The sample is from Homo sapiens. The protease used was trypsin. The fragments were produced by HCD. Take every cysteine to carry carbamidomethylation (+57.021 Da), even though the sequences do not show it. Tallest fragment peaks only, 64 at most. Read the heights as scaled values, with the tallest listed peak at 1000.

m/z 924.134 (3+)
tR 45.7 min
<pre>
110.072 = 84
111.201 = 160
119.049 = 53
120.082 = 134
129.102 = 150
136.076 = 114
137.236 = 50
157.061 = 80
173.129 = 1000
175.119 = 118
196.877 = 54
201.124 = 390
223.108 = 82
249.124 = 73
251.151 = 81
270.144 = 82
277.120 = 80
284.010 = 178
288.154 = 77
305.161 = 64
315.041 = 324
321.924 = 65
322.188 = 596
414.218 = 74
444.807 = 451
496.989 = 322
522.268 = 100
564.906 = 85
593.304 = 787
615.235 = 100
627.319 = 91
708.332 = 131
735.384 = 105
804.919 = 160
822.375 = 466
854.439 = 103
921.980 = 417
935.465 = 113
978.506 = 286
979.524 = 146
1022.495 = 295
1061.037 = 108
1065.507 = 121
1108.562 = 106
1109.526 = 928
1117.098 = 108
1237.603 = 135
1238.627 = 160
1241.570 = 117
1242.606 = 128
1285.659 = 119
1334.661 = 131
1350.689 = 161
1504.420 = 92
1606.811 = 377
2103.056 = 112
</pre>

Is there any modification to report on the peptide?
No reportable modification.

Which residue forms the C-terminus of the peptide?
The residue is arginine (R).

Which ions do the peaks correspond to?
173.129 [a_2], 1109.526 [y_10], 593.304 [y_5], 322.188 [y_2], 822.375 [y_7], 921.980 [y_17^2], 201.124 [b_2], 1606.811 [y_15], 1022.495 [y_9], 978.506 [y_18^2], 1350.689 [y_12], 1237.603 [y_11], 120.082 [imm(F)], 708.332 [y_6], 1065.507 [b_9], 175.119 [y_1], 136.076 [imm(Y)], 935.465 [y_8], 1108.562 [y_20-17^2], 522.268 [y_4], 110.072 [imm(H)], 270.144 [b_3-18], 251.151 [internal IH], 277.120 [internal EF], 288.154 [b_3], 414.218 [internal YIH], 249.124 [internal EF-28], 305.161 [y_2-17]

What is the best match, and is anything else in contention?
SLSSYNYIHVGAQLKSSINDAAEFR [0.99]

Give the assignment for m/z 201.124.
The peak at m/z 201.124 is b_2: the first 2 residues (SL), charge 1+.

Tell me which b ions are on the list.
b2, b3 and b9.

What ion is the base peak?
m/z 173.129 is a_2: the first 2 residues (SL), charge 1+, minus CO.

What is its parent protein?
Unconventional myosin-Id (MYO1D, O94832), residues 224 to 248.